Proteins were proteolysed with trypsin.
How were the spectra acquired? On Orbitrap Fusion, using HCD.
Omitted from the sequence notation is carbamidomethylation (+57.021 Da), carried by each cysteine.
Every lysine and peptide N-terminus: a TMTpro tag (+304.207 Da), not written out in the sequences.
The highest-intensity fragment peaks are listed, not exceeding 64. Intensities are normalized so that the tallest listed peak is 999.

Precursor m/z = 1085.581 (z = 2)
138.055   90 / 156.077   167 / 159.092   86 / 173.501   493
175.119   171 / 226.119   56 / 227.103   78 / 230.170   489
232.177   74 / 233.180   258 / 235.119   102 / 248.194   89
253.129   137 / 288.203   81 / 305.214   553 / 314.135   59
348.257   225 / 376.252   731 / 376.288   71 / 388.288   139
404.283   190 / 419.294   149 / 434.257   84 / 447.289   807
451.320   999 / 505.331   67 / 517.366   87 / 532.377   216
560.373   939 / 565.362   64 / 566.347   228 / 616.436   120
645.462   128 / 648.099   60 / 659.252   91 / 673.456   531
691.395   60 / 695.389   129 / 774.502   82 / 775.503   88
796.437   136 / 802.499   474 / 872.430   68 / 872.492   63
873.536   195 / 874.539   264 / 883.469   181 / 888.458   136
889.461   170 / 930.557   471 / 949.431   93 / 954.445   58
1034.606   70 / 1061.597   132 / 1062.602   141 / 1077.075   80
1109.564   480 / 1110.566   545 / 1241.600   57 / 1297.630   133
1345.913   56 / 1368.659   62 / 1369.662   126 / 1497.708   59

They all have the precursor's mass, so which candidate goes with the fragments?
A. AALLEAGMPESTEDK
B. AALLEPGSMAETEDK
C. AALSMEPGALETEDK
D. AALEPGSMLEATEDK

A, i.e. AALLEAGMPESTEDK.

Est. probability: 99%
Ions assigned: 227.103 internal PE; 305.214 cleaved tag; 314.135 internal PES; 348.257 a1; 376.252 b1; 419.294 a2; 447.289 b2; 451.320 y1; 532.377 a3; 560.373 b3; 566.347 y2; 645.462 a4; 659.252 internal PESTED; 673.456 b4; 695.389 y3; 774.502 a5; 796.437 y4; 802.499 b5; 873.536 b6; 883.469 y5; 930.557 b7; 1061.597 b8; 1062.602 b8 M+1; 1077.075 precursor-NH3²⁺; 1109.564 y7; 1110.566 y7 M+1; 1297.630 y9; 1368.659 y10; 1497.708 y11